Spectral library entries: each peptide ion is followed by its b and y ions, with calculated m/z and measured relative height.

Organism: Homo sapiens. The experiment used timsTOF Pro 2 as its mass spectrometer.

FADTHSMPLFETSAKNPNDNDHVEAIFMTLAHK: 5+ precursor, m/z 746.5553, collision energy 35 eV
395.663;70 = b7++
435.187;24 = b4
468.293;78 = y4
500.731;100 = b9++
569.341;52 = y5
700.381;61 = y6
790.319;65 = b7
976.470;100 = y17++
1000.456;74 = b9
1033.492;65 = y18++
1259.682;24 = y11
1276.567;76 = b11

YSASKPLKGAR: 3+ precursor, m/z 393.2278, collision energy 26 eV
216.140;9 = y4++
303.178;5 = y3
321.208;10 = y6++
428.772;10 = y8++
431.272;23 = y4
464.290;7 = y9++
507.806;4 = y10++
544.357;10 = y5
641.409;100 = y6
769.504;12 = y7
856.536;6 = y8
927.573;7 = y9

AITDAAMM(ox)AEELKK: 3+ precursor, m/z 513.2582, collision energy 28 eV
388.292;66 = y3
498.249;66 = y8++
533.767;100 = y9++
569.286;55 = y10++
626.799;78 = y11++
674.318;73 = b7
677.323;44 = y12++
717.414;77 = y6
864.450;32 = y7
995.490;52 = y8
1066.527;71 = y9
1137.564;34 = y10

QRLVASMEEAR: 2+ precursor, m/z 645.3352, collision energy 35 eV
246.156;45 = y2
655.389;11 = b6
786.429;100 = b7
793.351;33 = y7
892.419;65 = y8
1005.503;48 = y9
1115.551;26 = b10

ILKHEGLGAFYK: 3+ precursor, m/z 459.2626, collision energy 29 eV
396.242;14 = b7++
457.245;37 = y3
511.259;100 = y9++
528.282;18 = y4
575.306;36 = y10++
585.303;56 = y5
621.372;29 = b5
631.848;75 = y11++
698.387;15 = y6
755.409;34 = y7
919.536;89 = b9
1021.510;86 = y9

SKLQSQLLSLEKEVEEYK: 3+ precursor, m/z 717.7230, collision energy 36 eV
457.277;39 = b4
462.737;44 = y7++
544.309;39 = b5
667.330;63 = y5
672.367;19 = b6
785.452;19 = b7
796.372;44 = y6
921.496;52 = b16++
924.467;93 = y7
968.517;100 = y16++
985.568;19 = b9
1227.694;19 = b11
1253.626;54 = y10